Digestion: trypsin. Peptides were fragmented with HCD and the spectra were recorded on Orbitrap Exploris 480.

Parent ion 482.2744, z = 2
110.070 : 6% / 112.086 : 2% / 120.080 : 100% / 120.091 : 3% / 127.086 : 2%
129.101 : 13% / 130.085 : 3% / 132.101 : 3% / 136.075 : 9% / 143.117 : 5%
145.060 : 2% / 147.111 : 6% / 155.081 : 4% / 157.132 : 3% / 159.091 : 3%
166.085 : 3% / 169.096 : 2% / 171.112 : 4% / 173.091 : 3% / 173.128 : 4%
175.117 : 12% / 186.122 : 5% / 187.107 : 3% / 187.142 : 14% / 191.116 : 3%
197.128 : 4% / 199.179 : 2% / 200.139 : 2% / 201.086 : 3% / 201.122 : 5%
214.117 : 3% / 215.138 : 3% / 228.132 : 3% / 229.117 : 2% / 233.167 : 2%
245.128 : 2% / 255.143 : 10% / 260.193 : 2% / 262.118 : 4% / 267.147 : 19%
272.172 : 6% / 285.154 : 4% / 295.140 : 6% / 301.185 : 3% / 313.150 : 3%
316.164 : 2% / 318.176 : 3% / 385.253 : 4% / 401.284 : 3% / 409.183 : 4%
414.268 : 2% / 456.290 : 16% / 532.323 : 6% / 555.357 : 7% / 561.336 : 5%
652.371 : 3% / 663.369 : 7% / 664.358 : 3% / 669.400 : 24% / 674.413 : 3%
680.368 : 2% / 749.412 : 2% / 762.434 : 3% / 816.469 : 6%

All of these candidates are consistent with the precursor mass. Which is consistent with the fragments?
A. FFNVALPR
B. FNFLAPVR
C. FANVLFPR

The answer is A. The matched b and y ions number 9 for A, 5 for B and 4 for C.

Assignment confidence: 99%
Fragment assignments: 112.086 [R-NH3 immonium], 120.080 [F immonium], 143.117 [internal VA-CO], 171.112 [internal VA], 175.117 [y1], 186.122 [internal NV-CO], 214.117 [internal NV], 255.143 [y2-NH3], 262.118 [internal FN], 267.147 [a2], 272.172 [y2], 285.154 [internal NVA], 295.140 [b2], 385.253 [y3], 409.183 [b3], 456.290 [y4], 555.357 [y5], 652.371 [y6-NH3], 669.400 [y6], 816.469 [y7]